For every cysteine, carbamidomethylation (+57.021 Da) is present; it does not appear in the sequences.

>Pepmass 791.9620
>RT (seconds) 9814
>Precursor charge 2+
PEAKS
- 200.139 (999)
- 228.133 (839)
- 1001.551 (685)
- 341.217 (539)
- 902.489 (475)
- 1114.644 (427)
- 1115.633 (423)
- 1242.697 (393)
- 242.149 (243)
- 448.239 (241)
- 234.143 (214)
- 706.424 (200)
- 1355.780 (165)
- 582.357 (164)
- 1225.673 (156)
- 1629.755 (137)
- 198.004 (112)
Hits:
1. NLLQIVNNILDVSK, 99%
Chemical formula: C70H123N19O22
Theoretical neutral mass: 1581.9090 Da
Error: +0.3 ppm
Explained intensity: 86%
Bonds covered: 7 of 13
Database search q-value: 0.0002
From protein: Sensory/regulatory protein RpfC (NAMH_1274, B9L5M9)
Matched peaks:
200.139: a2
228.133: b2
234.143: y2
242.149: int(LQ)
341.217: b3
448.239: y4
582.357: b5
902.489: y8
1001.551: y9
1114.644: y10
1225.673: y11-17
1242.697: y11
1355.780: y12

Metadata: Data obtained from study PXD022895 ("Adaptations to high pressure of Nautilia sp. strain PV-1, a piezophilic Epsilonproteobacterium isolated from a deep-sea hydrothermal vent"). Sample origin: Nautilia sp. PV-1. Cells lysed in Laemmli buffer with sonication and urea, SDS-PAGE gel bands trypsin-digested, peptides desalted on a precolumn and separated on a 75 µm nano column; label-free spectral counting on Q Exactive HF with nanoelectrospray. Conditions of this sample: strain: PV-1; material: cells; genome: NZ_CP026530. Peptides were generated by digestion with trypsin. The measurements were made on Q Exactive HF.